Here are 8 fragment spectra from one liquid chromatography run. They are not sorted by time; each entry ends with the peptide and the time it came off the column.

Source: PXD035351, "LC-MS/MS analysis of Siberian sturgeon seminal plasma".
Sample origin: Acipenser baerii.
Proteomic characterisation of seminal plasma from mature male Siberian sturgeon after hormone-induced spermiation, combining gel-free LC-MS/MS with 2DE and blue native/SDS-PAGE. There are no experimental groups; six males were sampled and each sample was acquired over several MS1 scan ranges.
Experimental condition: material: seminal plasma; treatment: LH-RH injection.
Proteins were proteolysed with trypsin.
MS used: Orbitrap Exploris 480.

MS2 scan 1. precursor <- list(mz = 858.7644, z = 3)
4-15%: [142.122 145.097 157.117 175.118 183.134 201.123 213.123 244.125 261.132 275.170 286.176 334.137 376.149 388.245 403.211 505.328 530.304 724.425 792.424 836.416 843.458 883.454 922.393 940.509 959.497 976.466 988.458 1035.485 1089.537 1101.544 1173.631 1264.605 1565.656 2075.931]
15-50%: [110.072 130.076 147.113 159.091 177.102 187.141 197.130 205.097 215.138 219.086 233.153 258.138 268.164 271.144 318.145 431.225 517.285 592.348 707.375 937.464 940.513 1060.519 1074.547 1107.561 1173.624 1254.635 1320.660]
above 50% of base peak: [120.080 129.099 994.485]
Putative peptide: ITALDGKPYDVM(+15.99)FIGTEN(+0.98)GFLQK, highly likely, 95%
Peak identities:
147.113,y1+
275.170,y2+
268.164,y4++
592.348,y5+
707.375,y6+
836.416,y7+
937.464,y8+
994.485,y9+
1107.561,y10+
1254.635,y11+
215.138,b2+
286.176,b3+
1074.547,b10+
1173.624,b11+
1320.660,b12+
976.466,y9-H2O+
1089.537,y10-H2O+
197.130,b2-H2O+
187.141,a2+
177.102,internal GF-CO
205.097,internal GF
376.149,internal PYD
120.080,Imm-F
RT: 60.0 min

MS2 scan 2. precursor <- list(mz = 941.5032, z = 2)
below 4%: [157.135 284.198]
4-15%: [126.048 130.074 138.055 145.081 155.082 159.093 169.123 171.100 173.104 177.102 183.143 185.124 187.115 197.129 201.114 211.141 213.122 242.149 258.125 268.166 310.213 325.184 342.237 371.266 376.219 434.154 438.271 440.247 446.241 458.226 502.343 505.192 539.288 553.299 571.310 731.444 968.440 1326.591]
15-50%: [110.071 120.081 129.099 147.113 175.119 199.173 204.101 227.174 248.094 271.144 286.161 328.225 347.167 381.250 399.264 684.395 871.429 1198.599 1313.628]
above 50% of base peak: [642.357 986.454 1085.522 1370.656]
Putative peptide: LITAIGDIVN(+0.98)NDPVVGDR, almost certain, 98%
Peak identities:
175.119,y1+
347.167,y3+
446.241,y4+
642.357,y6+
871.429,y8+
986.454,y9+
1085.522,y10+
1198.599,y11+
1313.628,y12+
1370.656,y13+
227.174,b2+
328.225,b3+
399.264,b4+
684.395,b7+
968.440,y9-H2O+
310.213,b3-H2O+
381.250,b4-H2O+
371.266,a4+
197.129,internal PV
242.149,internal AIG
RT: 58.0 min

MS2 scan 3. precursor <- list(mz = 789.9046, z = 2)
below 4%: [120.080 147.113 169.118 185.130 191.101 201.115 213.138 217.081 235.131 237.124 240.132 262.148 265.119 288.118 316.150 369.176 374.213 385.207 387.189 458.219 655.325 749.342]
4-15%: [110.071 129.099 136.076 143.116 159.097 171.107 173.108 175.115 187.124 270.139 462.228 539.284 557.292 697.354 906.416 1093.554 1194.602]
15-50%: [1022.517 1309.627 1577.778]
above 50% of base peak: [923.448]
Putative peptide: GLVDTAVPEHWAQR, almost certain, 99%
Peak identities:
374.213,y3+
697.354,y5+
923.448,y7+
462.228,y7++
1022.517,y8+
1093.554,y9+
1194.602,y10+
1309.627,y11+
385.207,b4+
557.292,b6+
906.416,y7-NH3+
539.284,b6-H2O+
143.116,a2+
217.081,internal DT
288.118,internal DTA
316.150,internal VDT
387.189,internal VDTA
749.342,internal PEHWAQ
110.071,Imm-H
RT: 35.5 min

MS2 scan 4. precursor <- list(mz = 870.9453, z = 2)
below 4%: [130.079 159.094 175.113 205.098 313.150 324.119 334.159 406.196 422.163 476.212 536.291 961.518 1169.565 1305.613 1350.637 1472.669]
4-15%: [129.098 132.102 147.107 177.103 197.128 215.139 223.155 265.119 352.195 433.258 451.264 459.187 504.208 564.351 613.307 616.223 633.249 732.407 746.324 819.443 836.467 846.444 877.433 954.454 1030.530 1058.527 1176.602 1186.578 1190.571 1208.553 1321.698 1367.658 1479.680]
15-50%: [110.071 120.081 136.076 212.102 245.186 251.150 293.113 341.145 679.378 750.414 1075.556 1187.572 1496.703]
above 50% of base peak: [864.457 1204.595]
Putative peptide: HLTVLDANPNEYELL, almost certain, 99%
Peak identities:
132.102,y1+
245.186,y2+
877.433,y7+
251.150,b2+
352.195,b3+
451.264,b4+
564.351,b5+
679.378,b6+
750.414,b7+
864.457,b8+
961.518,b9+
1075.556,b10+
1204.595,b11+
1367.658,b12+
1496.703,b13+
433.258,b4-H2O+
732.407,b7-H2O+
846.444,b8-H2O+
1058.527,b10-NH3+
1186.578,b11-H2O+
1187.572,b11-NH3+
1350.637,b12-NH3+
1479.680,b13-NH3+
223.155,a2+
836.467,a8+
1176.602,a11+
197.128,internal LT-H2O
212.102,internal NP
215.139,internal LT
265.119,internal EY-CO
293.113,internal EY
341.145,internal PNE
406.196,internal YEL
504.208,internal PNEY
633.249,internal PNEYE
110.071,Imm-H
136.076,Imm-Y
RT: 64.3 min

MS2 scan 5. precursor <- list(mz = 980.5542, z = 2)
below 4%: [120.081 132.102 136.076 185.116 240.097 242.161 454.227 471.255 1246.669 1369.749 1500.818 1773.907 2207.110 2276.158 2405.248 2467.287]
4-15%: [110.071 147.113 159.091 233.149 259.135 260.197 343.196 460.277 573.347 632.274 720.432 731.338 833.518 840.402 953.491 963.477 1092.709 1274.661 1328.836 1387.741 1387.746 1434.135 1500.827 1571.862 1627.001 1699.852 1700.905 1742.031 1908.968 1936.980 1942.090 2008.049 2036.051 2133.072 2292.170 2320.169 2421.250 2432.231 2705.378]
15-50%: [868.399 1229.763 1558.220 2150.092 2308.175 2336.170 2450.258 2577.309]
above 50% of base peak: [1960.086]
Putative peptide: MSN(+0.98)GQLVHLPPVILAELK, highly likely, 95%
Peak identities:
147.113,y1+
260.197,y2+
460.277,y4+
1092.709,y10+
1229.763,y11+
1328.836,y12+
1627.001,y15+
1742.031,y16+
632.274,b6+
731.338,b7+
868.399,b8+
1274.661,b12+
1387.741,b13+
1500.827,b14+
1571.862,b15+
1700.905,b16+
963.477,b9-H2O+
840.402,a8+
1246.669,a12+
1960.086,precursor+
110.071,Imm-H
RT: 82.5 min

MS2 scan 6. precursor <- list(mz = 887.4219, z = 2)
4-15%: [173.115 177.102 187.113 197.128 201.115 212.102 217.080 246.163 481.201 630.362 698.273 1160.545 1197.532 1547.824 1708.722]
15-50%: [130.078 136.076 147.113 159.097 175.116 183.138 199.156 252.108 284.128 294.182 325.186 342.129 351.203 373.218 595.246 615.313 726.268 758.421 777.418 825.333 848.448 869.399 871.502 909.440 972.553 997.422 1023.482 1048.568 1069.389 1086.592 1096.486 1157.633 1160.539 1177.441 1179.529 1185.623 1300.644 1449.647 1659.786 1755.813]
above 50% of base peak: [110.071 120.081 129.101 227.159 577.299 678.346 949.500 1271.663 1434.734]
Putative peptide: NPIC(+45.99)DHVTAVTPEGFK, almost certain, 99%
Peak identities:
147.113,y1+
294.182,y2+
351.203,y3+
577.299,y5+
678.346,y6+
777.418,y7+
848.448,y8+
949.500,y9+
1048.568,y10+
1185.623,y11+
1300.644,y12+
1449.647,y13+
1659.786,y15+
212.102,b2+
325.186,b3+
726.268,b6+
825.333,b7+
997.422,b9+
1096.486,b10+
1197.532,b11+
129.101,y1-H2O+
1179.529,b11-H2O+
698.273,a6+
110.071,Imm-H
120.081,Imm-F
RT: 50.9 min

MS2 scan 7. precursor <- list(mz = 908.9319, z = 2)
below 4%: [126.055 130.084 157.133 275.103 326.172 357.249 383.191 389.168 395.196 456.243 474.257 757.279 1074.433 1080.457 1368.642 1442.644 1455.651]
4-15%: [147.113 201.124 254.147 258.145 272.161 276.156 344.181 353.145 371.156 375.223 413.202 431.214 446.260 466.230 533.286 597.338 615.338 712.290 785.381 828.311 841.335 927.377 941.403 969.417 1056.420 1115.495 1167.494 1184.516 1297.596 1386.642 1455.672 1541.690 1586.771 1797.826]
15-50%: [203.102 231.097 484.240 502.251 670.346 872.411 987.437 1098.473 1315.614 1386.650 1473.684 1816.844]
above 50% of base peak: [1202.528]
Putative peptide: TELSAISQN(+0.98)SDHSAVEK, almost certain, 99%
Peak identities:
147.113,y1+
276.156,y2+
375.223,y3+
446.260,y4+
670.346,y6+
785.381,y7+
872.411,y8+
987.437,y9+
1115.495,y10+
1202.528,y11+
1315.614,y12+
1386.650,y13+
1473.684,y14+
1586.771,y15+
231.097,b2+
344.181,b3+
431.214,b4+
502.251,b5+
615.338,b6+
1442.644,b14+
130.084,y1-NH3+
258.145,y2-H2O+
1098.473,y10-NH3+
1184.516,y11-H2O+
1297.596,y12-H2O+
1368.642,y13-H2O+
1455.672,y14-H2O+
326.172,b3-H2O+
413.202,b4-H2O+
484.240,b5-H2O+
203.102,a2+
474.257,a5+
201.124,internal LS
272.161,internal LSA
RT: 15.8 min

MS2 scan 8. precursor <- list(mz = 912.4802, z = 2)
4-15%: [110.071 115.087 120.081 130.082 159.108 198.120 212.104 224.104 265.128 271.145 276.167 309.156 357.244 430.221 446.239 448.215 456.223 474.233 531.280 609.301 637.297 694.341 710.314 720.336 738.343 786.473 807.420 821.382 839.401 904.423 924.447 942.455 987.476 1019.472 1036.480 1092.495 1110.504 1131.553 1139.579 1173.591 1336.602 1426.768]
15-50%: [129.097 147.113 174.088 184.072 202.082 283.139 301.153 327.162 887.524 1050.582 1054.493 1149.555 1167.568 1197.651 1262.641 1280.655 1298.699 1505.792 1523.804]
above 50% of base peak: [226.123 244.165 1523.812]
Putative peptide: NSVPQTFYTTTNLIPK, almost certain, 99%
Peak identities:
147.113,y1+
244.165,y2+
786.473,y7+
887.524,y8+
1050.582,y9+
1197.651,y10+
1298.699,y11+
1426.768,y12+
1523.812,y13+
202.082,b2+
301.153,b3+
1505.792,y13-H2O+
184.072,b2-H2O+
283.139,b3-H2O+
609.301,b6-H2O+
174.088,a2+
474.233,internal PQTF
637.297,internal PQTFY
738.343,internal PQTFYT
120.081,Imm-F
RT: 54.8 min